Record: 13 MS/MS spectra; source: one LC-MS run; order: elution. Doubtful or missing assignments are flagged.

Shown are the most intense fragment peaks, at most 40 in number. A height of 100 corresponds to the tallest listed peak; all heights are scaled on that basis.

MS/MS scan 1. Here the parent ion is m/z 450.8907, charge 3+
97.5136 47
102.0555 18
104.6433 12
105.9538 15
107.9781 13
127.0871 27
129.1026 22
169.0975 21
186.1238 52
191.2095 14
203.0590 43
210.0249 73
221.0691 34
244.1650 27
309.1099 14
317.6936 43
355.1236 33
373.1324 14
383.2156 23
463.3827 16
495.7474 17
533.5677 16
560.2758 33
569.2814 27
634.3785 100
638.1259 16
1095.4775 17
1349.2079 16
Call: NVEENMPHRPK
Reliability: 90%
Monoisotopic mass: 1349.6510 Da
Precursor mass error: -0.6 ppm
Fragment ions: 102.0555 immonium E; 129.1026 y1-H2O; 186.1238 a2; 244.1650 y2; 317.6936 y5 2+; 383.2156 y6 2+; 495.7474 y8-H2O 2+; 560.2758 y9-H2O 2+; 569.2814 y9 2+; 634.3785 y5

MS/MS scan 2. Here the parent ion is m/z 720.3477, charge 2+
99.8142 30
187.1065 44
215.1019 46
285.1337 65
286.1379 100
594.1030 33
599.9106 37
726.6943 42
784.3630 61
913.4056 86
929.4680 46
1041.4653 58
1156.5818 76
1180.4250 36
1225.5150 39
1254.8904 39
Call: DVALQEASHGEQR
Reliability: 90%
Monoisotopic mass: 1438.6801 Da
Precursor mass error: +0.5 ppm
Fragment ions: 187.1065 a2; 215.1019 b2; 286.1379 b3; 784.3630 y7; 913.4056 y8; 1041.4653 y9

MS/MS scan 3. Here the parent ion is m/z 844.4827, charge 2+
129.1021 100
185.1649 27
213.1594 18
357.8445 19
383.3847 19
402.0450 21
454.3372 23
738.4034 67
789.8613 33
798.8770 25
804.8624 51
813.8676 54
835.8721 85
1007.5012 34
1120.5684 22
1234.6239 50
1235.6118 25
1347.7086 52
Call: IVKLNLTNTEGTKEK
Reliability: 90%
Monoisotopic mass: 1686.9516 Da
Precursor mass error: -0.4 ppm
Fragment ions: 129.1021 y1-H2O; 185.1649 a2; 213.1594 b2; 454.3372 b4; 738.4034 y13 2+; 1007.5012 y9; 1234.6239 y11; 1347.7086 y12

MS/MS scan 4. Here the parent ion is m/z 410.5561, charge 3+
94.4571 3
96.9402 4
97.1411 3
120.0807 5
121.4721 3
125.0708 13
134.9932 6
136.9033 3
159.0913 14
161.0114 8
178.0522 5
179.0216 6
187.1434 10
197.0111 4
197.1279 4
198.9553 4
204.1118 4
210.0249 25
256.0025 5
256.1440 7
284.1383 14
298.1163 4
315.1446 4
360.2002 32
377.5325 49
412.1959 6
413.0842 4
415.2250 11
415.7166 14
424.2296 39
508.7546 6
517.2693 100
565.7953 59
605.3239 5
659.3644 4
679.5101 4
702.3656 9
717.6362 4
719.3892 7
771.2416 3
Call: VPWQPSRFGR
Reliability: 90%
Monoisotopic mass: 1228.6465 Da
Precursor mass error: -0.0 ppm
Fragment ions: 120.0807 immonium F; 159.0913 immonium W; 197.1279 b2; 256.1440 internal PW-CO; 284.1383 internal PW; 315.1446 internal WQ; 360.2002 y6 2+; 377.5325 y9 3+; 412.1959 internal PWQ; 415.2250 y7-H2O 2+; 415.7166 y7-NH3 2+; 424.2296 y7 2+; 508.7546 y8-NH3 2+; 517.2693 y8 2+; 565.7953 y9 2+; 702.3656 y6-NH3; 719.3892 y6

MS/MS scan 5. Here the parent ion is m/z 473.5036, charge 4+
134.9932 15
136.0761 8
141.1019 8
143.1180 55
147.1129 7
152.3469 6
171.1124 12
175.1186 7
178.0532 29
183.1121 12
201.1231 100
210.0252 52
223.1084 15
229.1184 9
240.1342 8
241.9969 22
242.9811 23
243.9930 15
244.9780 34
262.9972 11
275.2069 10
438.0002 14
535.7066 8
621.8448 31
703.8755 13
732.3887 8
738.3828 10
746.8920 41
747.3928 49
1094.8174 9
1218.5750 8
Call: DLGLSYTRPLQENEKK
Reliability: 90%
Monoisotopic mass: 1889.9847 Da
Precursor mass error: +0.3 ppm
Fragment ions: 136.0761 immonium Y; 147.1129 y1; 201.1231 a2; 229.1184 b2; 275.2069 y2; 621.8448 y10 2+; 738.3828 y12-NH3 2+; 746.8920 y12 2+; 747.3928 y12 2+ M+1

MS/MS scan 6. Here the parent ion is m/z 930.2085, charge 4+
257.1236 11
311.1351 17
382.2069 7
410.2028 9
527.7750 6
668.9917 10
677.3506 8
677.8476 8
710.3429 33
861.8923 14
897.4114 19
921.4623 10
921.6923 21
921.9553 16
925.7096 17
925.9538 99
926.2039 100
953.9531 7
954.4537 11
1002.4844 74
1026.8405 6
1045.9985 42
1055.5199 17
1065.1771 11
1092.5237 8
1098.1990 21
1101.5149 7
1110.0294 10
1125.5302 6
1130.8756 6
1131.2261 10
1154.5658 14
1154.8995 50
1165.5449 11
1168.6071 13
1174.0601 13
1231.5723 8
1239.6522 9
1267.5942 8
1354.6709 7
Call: QQAVVDRFQIADQQSPLATSDGMGREELAHTYR
Reliability: 90%
Monoisotopic mass: 3716.7965 Da
Precursor mass error: +2.3 ppm
Fragment ions: 257.1236 b2; 311.1351 b3-NH3; 410.2028 b4-NH3; 527.7750 b9-H2O 2+; 677.3506 b12-H2O 2+; 677.8476 b12-NH3 2+; 710.3429 y12 2+; 861.8923 y15 2+; 897.4114 y16 2+; 925.7096 prec-H2O 4+; 925.9538 prec-NH3 4+; 926.2039 prec-NH3 4+ M+1; 953.9531 y17 2+; 954.4537 y17 2+ M+1; 1002.4844 y18 2+; 1045.9985 y19 2+; 1055.5199 b9-NH3; 1101.5149 y20-NH3 2+; 1110.0294 y20 2+; 1130.8756 y30 3+; 1154.5658 y31 3+; 1154.8995 y31 3+ M+1; 1165.5449 y21-NH3 2+; 1168.6071 b10-NH3; 1174.0601 y21 2+; 1231.5723 y22 2+; 1239.6522 b11-NH3; 1354.6709 b12-NH3

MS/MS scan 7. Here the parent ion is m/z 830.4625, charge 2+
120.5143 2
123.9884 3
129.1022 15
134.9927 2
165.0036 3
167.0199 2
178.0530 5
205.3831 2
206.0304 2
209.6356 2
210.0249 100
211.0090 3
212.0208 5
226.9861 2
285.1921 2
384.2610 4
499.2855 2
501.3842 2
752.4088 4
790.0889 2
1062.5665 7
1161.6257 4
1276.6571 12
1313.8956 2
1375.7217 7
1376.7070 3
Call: GVKVDVDTMNVLLTR
Reliability: 90%
Monoisotopic mass: 1658.9025 Da
Precursor mass error: +4.8 ppm
Fragment ions: 129.1022 a2; 285.1921 b3; 384.2610 b4; 499.2855 b5; 752.4088 y13 2+; 1062.5665 y9; 1161.6257 y10; 1276.6571 y11; 1375.7217 y12

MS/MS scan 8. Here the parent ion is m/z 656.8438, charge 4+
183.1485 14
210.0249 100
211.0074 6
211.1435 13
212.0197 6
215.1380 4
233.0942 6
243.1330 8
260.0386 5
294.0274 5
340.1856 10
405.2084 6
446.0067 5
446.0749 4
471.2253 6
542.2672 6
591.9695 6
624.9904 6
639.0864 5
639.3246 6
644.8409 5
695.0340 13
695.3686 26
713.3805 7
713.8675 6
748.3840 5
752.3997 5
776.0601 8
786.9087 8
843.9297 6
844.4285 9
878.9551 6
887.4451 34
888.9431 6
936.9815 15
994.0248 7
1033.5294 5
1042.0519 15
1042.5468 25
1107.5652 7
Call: APLEMPLVSNFHRPTSVETLTER
Reliability: 99%
Monoisotopic mass: 2623.3428 Da
Precursor mass error: +1.2 ppm
Fragment ions: 340.1856 internal PLE; 405.2084 y3; 471.2253 internal PLEM; 542.2672 b5; 591.9695 y15 3+; 624.9904 y16 3+; 639.0864 y22 4+; 644.8409 y11 2+; 695.0340 y18 3+; 695.3686 y18 3+ M+1; 713.3805 y12 2+; 748.3840 y6; 752.3997 b7; 786.9087 y13 2+; 843.9297 y14 2+; 844.4285 y14 2+ M+1; 887.4451 y15 2+; 936.9815 y16 2+; 1033.5294 y18-NH3 2+; 1042.0519 y18 2+; 1042.5468 y18 2+ M+1; 1107.5652 y19 2+

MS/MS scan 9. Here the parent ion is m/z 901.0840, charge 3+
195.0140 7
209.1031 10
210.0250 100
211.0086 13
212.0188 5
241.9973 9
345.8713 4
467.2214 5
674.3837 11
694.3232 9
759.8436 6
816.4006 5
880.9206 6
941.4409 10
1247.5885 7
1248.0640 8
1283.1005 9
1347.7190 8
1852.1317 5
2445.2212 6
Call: HAYGNRFSIPDEMLEGYGEEMKK
Reliability: 90%
Monoisotopic mass: 2700.2312 Da
Precursor mass error: -0.4 ppm
Fragment ions: 209.1031 b2; 467.2214 b8 2+; 694.3232 b12 2+; 759.8436 b13 2+; 941.4409 y8

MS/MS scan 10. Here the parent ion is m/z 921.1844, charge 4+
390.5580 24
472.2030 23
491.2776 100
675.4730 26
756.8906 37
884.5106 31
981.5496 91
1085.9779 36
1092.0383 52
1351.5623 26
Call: GDNDQKDSANANAKHPC(+57.02)QFAPPSSYPPIEALWR
Reliability: 60%
Fragment ions: 491.2776 y8 2+; 756.8906 y13 2+; 884.5106 y7; 981.5496 y8

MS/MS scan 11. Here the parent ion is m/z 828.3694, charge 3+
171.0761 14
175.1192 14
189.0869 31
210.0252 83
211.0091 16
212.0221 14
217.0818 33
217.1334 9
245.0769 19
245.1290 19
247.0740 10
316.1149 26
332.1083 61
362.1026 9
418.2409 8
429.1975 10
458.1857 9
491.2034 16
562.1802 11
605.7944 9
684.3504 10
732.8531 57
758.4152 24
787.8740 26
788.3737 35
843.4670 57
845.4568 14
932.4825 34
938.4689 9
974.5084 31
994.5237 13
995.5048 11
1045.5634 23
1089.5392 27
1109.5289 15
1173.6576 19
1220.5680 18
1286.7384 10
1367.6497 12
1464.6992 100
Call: SEDMDEALQPFMDMPQSLKDR
Reliability: 99%
Monoisotopic mass: 2482.0814 Da
Precursor mass error: +2.0 ppm
Fragment ions: 175.1192 y1; 189.0869 a2; 217.0818 b2; 217.1334 internal PF-CO; 245.0769 internal ED; 245.1290 internal PF; 247.0740 internal DM; 316.1149 internal DEA; 332.1083 b3; 362.1026 internal DMD; 418.2409 y3; 429.1975 internal DEAL; 732.8531 y12 2+; 787.8740 y13-H2O 2+; 788.3737 y13-NH3 2+; 843.4670 y7; 974.5084 y8; 1089.5392 y9; 1220.5680 y10; 1367.6497 y11; 1464.6992 y12

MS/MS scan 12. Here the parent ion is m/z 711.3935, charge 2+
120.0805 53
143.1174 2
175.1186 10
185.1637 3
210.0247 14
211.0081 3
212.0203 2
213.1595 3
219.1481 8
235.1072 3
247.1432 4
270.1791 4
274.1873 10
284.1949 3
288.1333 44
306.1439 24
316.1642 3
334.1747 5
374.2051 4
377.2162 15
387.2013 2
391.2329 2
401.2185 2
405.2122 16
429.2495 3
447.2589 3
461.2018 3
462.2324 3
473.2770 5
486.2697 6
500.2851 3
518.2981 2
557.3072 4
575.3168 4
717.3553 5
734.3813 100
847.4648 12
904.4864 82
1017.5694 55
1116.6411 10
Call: ASFVLGIPFSEVR
Reliability: 99%
Monoisotopic mass: 1420.7715 Da
Precursor mass error: +0.7 ppm
Fragment ions: 120.0805 immonium F; 175.1186 y1; 185.1637 internal VL-CO; 213.1595 internal VL; 219.1481 internal FV-CO; 235.1072 internal SF; 247.1432 internal FV; 270.1791 internal VLG; 274.1873 y2; 284.1949 internal LGI; 288.1333 b3-H2O; 306.1439 b3; 316.1642 internal SFV-H2O; 334.1747 internal SFV; 377.2162 a4; 387.2013 b4-H2O; 405.2122 b4; 447.2589 internal SFVL; 461.2018 internal PFSE; 500.2851 b5-H2O; 518.2981 b5; 557.3072 b6-H2O; 575.3168 b6; 717.3553 y6-NH3; 734.3813 y6; 847.4648 y7; 904.4864 y8; 1017.5694 y9; 1116.6411 y10

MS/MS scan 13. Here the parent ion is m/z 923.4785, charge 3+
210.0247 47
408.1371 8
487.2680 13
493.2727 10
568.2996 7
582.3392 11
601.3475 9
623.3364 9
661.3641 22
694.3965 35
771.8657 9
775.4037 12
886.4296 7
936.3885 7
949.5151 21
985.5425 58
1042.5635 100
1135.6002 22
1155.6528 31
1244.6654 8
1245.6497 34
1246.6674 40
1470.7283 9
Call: AAVRQPAPSAWYDEALGPLNPEFLR
Reliability: 80%
Next best: VAARQPAPSAWYDEALGPLNPEFLR (10%)
The fragments do not clearly separate these candidates.
Fragment ions, taking the likeliest candidate: 408.1371 internal YDE; 493.2727 y8 2+; 568.2996 b11 2+; 661.3641 y5; 694.3965 b7; 771.8657 b14 2+; 775.4037 y6; 949.5151 b10; 985.5425 y8; 1042.5635 y9; 1135.6002 b11; 1155.6528 y10

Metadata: The study's record names Leishmania tarentolae and Trypanosoma cruzi cruzi. Digestion of the proteins employed trypsin. Instrument: Q Exactive.